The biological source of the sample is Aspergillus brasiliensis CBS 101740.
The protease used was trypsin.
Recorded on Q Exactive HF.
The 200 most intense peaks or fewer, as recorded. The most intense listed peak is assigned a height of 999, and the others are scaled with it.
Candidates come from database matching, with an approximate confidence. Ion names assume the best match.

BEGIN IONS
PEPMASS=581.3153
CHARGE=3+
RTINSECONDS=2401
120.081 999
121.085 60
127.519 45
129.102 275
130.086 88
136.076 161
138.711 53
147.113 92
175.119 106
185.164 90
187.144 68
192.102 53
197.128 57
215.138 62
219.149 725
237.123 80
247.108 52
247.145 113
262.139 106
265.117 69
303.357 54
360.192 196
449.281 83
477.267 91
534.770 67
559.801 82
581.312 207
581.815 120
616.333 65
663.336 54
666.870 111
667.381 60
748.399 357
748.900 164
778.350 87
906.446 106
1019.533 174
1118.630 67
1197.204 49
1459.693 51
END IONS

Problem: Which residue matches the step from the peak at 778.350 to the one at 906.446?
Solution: The difference is 128.096, which corresponds to lysine (K), residue mass 128.095.

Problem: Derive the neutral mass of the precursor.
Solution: Take the m/z, subtract 1.00728, multiply what remains by 3, and you get 1740.924 Da.

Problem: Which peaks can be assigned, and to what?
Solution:
F immonium	120.081
F immonium M+1	121.085
y1-H2O	129.102
y1-NH3	130.086
Y immonium	136.076
y1	147.113
int TL-CO	187.144
int TL-H2O	197.128
int TL	215.138
a2	219.149
int YT-CO	237.123
int YT-H2O	247.108
b2	247.145
y2	262.139
int YT	265.117
int VYTL	477.267
y10²⁺	559.801
parent³⁺	581.312
y6	663.336
y12²⁺	666.870
y13²⁺	748.399
y13²⁺ M+1	748.900
y7	778.350
y8	906.446
y9	1019.533

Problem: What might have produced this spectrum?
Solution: FVYTLVLKDSDKADK
Estimated confidence: confident, 99%
Runners-up: none

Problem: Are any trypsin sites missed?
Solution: Yes; the enzyme missed 2, after K8 and K12.

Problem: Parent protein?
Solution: Ribosomal protein L38e (ASPBRDRAFT_107672, A0A1L9UI33), residues 43 to 57.

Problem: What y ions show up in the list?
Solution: y1, y2, y6, y7, y8, y9, y10, y12 and y13.

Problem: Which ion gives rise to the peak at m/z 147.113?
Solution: Ion y1 is the peak at m/z 147.113: the last residue (K), charge 1+.